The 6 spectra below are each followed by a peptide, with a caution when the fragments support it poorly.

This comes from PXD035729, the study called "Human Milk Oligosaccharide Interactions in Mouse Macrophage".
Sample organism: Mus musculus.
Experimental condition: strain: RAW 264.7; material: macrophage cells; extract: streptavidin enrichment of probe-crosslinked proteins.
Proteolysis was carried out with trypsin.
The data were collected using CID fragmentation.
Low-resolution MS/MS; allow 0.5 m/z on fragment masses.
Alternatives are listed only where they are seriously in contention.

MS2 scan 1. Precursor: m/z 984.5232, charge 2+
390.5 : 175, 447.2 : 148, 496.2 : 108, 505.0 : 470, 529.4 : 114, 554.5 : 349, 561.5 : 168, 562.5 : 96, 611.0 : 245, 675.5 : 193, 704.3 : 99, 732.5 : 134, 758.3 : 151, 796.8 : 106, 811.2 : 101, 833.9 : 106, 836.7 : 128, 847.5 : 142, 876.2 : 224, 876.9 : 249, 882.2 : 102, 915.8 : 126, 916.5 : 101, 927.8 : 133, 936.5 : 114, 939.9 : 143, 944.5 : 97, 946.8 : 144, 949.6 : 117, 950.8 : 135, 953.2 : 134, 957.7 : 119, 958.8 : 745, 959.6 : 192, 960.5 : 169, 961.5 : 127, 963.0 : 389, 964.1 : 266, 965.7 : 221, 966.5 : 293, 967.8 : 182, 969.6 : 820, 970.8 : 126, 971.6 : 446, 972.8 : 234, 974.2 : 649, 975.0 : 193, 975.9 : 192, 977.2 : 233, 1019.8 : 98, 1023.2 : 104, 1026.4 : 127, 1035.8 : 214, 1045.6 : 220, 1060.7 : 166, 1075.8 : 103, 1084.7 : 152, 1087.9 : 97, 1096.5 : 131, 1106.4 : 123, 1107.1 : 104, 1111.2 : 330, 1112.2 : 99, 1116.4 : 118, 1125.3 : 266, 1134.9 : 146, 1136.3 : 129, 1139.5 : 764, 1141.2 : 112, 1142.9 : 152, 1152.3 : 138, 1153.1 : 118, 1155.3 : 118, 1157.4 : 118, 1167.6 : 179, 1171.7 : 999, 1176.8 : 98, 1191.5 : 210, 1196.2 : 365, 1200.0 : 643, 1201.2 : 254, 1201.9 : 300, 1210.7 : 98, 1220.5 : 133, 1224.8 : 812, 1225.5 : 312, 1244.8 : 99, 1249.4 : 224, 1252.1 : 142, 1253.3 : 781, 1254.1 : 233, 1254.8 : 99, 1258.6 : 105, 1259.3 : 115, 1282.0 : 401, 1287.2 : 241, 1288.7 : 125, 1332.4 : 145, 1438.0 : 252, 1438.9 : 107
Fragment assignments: 811.2 is b5; 1191.5 is b8 +HSR; 1288.7 is b9-18; 975.0 is precursor-18^2
Suggested sequence: [TMT6plex]-MQHQGHSRDREK[TMT6plex] at M+1, 25% or [TMT6plex]-MNLGVGAYRDDNGK[TMT6plex], 15%
The evidence is split between these peptides.

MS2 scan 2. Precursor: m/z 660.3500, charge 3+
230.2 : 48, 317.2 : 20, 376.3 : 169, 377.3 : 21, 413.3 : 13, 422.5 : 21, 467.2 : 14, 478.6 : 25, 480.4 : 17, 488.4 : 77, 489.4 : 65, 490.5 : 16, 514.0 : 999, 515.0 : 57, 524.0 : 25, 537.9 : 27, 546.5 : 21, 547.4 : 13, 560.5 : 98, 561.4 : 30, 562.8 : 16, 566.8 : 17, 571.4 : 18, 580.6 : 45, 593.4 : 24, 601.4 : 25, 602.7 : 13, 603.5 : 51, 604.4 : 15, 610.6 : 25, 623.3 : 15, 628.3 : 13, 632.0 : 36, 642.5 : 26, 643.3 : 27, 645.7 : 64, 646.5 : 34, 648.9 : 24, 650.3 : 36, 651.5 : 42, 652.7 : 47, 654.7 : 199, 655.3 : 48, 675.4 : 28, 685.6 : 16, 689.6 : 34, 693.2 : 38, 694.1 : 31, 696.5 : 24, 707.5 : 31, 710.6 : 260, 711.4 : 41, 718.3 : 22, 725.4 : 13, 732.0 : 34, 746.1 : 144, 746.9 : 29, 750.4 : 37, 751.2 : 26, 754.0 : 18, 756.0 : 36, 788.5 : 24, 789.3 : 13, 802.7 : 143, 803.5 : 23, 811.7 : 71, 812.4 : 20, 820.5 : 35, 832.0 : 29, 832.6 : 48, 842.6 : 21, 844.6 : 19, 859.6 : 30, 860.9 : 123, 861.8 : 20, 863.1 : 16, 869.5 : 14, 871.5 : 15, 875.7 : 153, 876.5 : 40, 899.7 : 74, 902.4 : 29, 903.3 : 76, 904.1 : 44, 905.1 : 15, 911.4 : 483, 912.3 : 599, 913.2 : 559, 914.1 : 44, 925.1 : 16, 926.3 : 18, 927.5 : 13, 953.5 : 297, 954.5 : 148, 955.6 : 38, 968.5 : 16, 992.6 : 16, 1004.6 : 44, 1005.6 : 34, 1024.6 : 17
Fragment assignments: nothing assigned
Suggested sequence: unidentified

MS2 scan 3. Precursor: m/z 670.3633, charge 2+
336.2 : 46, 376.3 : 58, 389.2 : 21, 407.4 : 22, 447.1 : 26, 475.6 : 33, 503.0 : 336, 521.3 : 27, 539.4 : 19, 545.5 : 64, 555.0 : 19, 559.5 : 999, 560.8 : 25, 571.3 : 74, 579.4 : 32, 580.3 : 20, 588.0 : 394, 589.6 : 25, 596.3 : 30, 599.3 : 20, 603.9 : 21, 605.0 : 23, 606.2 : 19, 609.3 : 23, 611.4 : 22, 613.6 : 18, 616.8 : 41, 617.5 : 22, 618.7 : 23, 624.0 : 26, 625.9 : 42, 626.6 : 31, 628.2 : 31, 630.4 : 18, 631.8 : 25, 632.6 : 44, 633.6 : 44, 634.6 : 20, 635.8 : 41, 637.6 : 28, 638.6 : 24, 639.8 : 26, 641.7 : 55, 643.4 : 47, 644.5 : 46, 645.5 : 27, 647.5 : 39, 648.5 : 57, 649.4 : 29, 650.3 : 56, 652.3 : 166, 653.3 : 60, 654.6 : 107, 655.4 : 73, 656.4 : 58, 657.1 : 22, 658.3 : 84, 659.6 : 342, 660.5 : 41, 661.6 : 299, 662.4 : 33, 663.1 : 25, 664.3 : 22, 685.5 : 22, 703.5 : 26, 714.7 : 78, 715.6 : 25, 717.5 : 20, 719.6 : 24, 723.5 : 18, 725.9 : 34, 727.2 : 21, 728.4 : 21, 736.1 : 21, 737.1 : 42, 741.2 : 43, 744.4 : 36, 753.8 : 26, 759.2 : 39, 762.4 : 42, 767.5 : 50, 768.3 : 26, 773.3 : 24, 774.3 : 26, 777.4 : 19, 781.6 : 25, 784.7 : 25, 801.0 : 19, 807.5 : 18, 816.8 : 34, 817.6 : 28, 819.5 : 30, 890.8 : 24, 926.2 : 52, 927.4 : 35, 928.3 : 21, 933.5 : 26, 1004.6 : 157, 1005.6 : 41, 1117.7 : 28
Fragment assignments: 336.2 is y3 +IGF; 521.3 is y5 +NA; 599.3 is b3 +[TMT6plex]-LQQ; 819.5 is b5 +GY; 933.5 is b6 +N; 1004.6 is b7 +A; 1117.7 is b8 +I; 661.6 is precursor-18^2; 1005.6 is b7 iso1
Suggested sequence: [TMT6plex]-LQQGYNAIGF, 75%

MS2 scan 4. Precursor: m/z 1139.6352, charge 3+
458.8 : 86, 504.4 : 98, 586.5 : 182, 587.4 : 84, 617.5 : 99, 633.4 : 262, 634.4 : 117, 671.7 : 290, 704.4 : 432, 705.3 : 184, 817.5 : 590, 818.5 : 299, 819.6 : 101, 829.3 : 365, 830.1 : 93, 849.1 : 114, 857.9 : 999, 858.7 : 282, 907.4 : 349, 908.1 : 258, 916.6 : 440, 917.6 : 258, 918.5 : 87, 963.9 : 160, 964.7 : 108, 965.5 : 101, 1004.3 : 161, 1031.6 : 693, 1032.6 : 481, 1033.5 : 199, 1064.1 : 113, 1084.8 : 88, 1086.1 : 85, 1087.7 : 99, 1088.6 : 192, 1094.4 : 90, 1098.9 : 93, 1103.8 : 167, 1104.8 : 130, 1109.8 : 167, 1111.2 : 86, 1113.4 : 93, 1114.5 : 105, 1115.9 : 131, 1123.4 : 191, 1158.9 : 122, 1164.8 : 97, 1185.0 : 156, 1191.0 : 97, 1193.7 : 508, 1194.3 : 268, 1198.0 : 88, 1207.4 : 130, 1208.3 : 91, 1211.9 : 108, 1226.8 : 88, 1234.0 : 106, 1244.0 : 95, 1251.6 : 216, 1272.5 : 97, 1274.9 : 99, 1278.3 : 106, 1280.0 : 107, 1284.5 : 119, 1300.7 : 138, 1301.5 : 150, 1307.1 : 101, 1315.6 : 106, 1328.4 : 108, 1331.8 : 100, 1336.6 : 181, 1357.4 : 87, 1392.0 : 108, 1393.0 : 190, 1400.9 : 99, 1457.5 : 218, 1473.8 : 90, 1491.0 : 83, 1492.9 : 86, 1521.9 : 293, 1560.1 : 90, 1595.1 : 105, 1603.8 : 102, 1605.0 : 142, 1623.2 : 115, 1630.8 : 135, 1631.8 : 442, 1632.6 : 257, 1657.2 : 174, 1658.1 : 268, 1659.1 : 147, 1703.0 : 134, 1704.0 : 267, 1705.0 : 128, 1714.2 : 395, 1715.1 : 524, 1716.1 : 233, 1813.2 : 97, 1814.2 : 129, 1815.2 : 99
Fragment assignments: nothing assigned
Suggested sequence: unknown

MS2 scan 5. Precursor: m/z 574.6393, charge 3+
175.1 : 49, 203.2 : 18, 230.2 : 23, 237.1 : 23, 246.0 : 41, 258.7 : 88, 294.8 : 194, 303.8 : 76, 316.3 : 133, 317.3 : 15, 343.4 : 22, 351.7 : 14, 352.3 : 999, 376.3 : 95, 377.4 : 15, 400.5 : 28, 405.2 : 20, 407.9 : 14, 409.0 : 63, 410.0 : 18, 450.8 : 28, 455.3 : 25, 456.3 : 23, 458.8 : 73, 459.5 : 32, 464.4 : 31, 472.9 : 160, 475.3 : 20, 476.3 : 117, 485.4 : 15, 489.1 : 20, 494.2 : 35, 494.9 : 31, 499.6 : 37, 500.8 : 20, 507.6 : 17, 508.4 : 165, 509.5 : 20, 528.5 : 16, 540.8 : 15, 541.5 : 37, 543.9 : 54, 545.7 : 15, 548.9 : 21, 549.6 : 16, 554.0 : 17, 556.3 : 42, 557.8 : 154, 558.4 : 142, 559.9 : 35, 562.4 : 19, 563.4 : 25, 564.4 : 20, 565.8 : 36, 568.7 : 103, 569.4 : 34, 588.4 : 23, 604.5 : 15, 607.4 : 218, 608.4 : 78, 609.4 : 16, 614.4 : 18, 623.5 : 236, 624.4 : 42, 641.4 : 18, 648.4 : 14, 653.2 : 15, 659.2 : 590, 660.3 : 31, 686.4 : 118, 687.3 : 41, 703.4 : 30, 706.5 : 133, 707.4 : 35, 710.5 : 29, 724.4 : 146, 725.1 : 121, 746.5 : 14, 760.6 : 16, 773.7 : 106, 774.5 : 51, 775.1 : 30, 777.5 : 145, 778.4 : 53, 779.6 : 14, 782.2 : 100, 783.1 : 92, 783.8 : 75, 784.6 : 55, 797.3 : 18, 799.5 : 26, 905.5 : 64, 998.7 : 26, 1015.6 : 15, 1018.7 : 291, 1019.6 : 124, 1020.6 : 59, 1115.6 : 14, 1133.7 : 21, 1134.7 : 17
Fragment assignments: 175.1 is y1 +R; 703.4 is y6; 352.3 is y6^2; 409.0 is y7^2 +I; 557.8 is y10^2 +AAR; 623.5 is y11^2 +M; 476.3 is b2 +[TMT6plex]-FV; 607.4 is b3 +M; 905.5 is b6 +AAR; 1018.7 is b7 +I; 773.7 is b12^2; 686.4 is y6-17; 568.7 is precursor-18^3; 608.4 is b3 iso1; 687.3 is y6-17 iso1; 1019.6 is b7 iso1
Suggested sequence: [TMT6plex]-FVMAARIPDNSDR at M+1, 98%
Modified residues: a TMT 6/10/11-plex tag on the N-terminus
Share of listed intensity explained: 40%
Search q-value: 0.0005
Protein: Semaphorin-3G (Sema3g, Q4LFA9)
Protein positions: 226-238

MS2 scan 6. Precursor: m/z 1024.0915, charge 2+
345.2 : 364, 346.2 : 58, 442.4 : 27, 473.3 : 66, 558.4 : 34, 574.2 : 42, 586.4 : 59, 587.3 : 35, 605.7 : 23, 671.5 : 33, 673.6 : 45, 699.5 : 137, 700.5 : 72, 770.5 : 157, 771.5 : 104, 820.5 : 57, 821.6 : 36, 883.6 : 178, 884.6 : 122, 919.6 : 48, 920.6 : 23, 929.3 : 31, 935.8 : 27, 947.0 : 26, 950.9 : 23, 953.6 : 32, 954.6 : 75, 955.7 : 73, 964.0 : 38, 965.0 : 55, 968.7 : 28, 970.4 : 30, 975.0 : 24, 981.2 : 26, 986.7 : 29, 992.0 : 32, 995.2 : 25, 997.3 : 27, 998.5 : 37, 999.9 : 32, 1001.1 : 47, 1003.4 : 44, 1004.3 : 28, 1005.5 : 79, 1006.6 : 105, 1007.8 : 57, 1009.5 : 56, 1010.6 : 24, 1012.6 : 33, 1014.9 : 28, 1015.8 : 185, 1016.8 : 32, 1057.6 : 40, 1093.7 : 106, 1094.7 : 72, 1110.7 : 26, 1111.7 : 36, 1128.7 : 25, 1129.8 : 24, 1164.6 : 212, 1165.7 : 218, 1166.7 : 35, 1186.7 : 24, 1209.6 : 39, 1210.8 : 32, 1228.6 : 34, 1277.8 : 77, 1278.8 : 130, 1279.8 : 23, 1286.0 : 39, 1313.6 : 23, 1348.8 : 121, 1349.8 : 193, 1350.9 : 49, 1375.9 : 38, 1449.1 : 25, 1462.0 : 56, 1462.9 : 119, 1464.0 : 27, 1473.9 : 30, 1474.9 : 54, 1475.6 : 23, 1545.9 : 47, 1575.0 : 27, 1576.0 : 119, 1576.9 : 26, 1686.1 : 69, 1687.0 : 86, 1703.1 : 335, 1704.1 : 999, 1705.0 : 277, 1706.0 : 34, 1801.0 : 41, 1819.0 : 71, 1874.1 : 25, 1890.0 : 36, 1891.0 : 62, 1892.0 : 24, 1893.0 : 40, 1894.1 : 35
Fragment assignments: 673.6 is y6; 820.5 is y7 +F; 919.6 is y8 +V; 1006.6 is y9 +S; 1093.7 is y10 +S; 1164.6 is y11 +A; 1277.8 is y12 +I; 1348.8 is y13 +A; 1462.0 is y14 +L; 1575.0 is y15 +L; 1703.1 is y16 +Q; 345.2 is b1 +[TMT6plex]-N[Deamidated]; 473.3 is b2 +Q; 586.4 is b3 +L; 699.5 is b4 +L; 770.5 is b5 +A; 883.6 is b6 +I; 954.6 is b7 +A; 1128.7 is b9 +SS; 1473.9 is b12 +VFV; 1686.1 is y16-17; 1110.7 is b9-18; 1111.7 is b9-17; 558.4 is a3; 671.5 is a4; 700.5 is b4 iso1; 821.6 is y7 iso1; 884.6 is b6 iso1; 920.6 is y8 iso1; 1007.8 is y9 iso1; 1094.7 is y10 iso1; 1687.0 is y16-17 iso1
Suggested sequence: [TMT6plex]-N[Deamidated]QLLAIASSVFVASQLR, 95%
Modified residues: a TMT 6/10/11-plex tag on the N-terminus and deamidation on N1
Share of listed intensity explained: 40%
Protein: Propionyl-CoA carboxylase alpha chain, mitochondrial (Pcca, Q91ZA3)
Protein positions: 519-535